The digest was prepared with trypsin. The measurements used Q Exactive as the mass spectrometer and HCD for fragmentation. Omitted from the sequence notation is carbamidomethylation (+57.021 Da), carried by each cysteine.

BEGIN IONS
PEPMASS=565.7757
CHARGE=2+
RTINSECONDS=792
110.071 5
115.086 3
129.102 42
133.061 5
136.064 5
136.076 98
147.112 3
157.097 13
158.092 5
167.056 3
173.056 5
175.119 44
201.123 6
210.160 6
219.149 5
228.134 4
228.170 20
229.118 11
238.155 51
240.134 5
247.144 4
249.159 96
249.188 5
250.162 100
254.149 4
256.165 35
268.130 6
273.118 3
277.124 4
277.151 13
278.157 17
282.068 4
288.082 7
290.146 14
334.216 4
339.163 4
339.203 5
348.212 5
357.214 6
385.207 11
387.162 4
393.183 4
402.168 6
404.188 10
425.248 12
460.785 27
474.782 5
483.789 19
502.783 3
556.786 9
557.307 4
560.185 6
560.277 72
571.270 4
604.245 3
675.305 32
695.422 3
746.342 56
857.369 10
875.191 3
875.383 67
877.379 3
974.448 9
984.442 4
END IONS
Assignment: K[Formyl]VEADGVNDR
Confidence: 0.75
Could also be: [Formyl]-KVEADGVNDR, 0.15
Peak assignments under the best match: 129.102 = a1 | 157.097 = internal GV | 158.092 = y1-NH3 | 173.056 = internal DG | 175.119 = y1 | 201.123 = internal VE-CO | 228.170 = a2 | 229.118 = internal VE | 238.155 = b2-H2O | 256.165 = b2 | 273.118 = y2-NH3 | 290.146 = y2 | 357.214 = a3 | 385.207 = b3 | 387.162 = y3-NH3 | 404.188 = y3 | 560.277 = y5 | 571.270 = b5 | 675.305 = y6 | 746.342 = y7 | 857.369 = y8-H2O | 875.383 = y8 | 974.448 = y9